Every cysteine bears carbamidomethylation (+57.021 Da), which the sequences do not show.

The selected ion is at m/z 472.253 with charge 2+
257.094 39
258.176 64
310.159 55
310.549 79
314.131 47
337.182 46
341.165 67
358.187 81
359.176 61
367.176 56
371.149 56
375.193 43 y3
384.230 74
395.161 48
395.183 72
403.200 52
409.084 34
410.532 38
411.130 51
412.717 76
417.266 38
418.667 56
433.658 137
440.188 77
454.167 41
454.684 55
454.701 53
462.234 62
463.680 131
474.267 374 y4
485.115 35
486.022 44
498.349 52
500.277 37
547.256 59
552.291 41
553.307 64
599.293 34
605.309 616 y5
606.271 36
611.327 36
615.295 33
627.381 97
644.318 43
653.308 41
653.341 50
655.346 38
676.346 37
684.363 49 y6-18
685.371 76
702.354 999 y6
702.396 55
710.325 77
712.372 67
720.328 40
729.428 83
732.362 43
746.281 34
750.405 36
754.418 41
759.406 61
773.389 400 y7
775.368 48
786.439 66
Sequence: AVAPMVAER
Estimated confidence: 0.98
Theoretical neutral mass: 942.4957 Da; Cleavages seen: 5 of 8; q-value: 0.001; Protein match: aldehyde dehydrogenase (NAD(+)) (CCNA_01274, A0A0H3C7Q9); Residues: 246-254; Order not shown by the fragments: A1-V2, A7-R9

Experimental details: Organism of origin: Caulobacter vibrioides NA1000. Sample conditions: strain: NA1000; medium: PYE. The digesting enzyme was trypsin. Recorded on timsTOF Pro.